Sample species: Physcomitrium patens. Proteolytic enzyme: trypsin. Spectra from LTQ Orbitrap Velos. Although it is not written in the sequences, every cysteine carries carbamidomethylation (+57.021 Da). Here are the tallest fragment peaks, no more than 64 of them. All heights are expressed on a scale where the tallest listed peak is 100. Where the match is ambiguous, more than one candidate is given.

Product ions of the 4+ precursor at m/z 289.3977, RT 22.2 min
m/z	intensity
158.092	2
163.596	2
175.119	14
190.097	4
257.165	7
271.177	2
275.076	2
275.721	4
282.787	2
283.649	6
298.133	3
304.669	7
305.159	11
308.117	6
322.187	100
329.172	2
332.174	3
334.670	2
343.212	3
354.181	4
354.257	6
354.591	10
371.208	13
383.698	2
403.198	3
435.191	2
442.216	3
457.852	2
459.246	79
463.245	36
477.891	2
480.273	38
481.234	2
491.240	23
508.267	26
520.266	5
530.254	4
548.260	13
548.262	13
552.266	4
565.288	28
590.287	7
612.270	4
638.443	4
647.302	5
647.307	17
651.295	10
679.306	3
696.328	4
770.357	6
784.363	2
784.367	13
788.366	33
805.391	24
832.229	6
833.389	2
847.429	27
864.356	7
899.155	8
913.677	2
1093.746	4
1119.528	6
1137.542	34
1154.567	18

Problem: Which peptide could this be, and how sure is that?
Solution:
  QKNHGMHFR [very strong]

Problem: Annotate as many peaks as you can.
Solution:
- 158.092: y1-NH3+
- 175.119: y1+
- 257.165: b2+
- 305.159: y2-NH3+
- 322.187: y2+
- 343.212: a3+
- 354.181: b3-NH3+
- 371.208: b3+
- 442.216: y3-NH3+
- 459.246: y3+
- 491.240: b4-NH3+
- 508.267: b4+
- 548.260: b5-NH3+
- 565.288: b5+
- 590.287: y4+
- 647.307: y5+
- 679.306: b6-NH3+
- 696.328: b6+
- 784.367: y6+
- 805.391: a7+
- 833.389: b7+
- 1154.567: prec+